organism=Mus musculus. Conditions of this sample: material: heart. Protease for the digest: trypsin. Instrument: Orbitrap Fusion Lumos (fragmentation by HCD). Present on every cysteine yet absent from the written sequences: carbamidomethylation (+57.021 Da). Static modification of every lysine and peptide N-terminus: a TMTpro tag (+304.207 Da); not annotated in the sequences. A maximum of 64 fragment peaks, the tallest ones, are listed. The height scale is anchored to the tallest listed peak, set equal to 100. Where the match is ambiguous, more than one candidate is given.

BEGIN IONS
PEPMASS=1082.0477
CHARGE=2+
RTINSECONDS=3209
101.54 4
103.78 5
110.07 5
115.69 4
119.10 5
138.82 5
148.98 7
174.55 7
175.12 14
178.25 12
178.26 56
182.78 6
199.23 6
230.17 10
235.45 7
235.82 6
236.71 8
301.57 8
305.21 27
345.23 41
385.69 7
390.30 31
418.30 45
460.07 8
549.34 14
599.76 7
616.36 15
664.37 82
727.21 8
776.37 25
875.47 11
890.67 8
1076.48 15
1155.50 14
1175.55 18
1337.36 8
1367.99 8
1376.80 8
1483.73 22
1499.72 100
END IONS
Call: IMDPNIVGNEH(ox)YDVAR, probability 70%; or something else, probability 30%
Measured neutral mass: 2162.081 Da
Labelled peaks: 110.07 (imm H), 175.12 (y1+), 305.21 (intact tag), 345.23 (y3+), 390.30 (a1+), 418.30 (b1+), 549.34 (b2+), 664.37 (b3+), 776.37 (y6+), 875.47 (b5+), 1076.48 (y9+), 1175.55 (y10+), 1499.72 (y13+)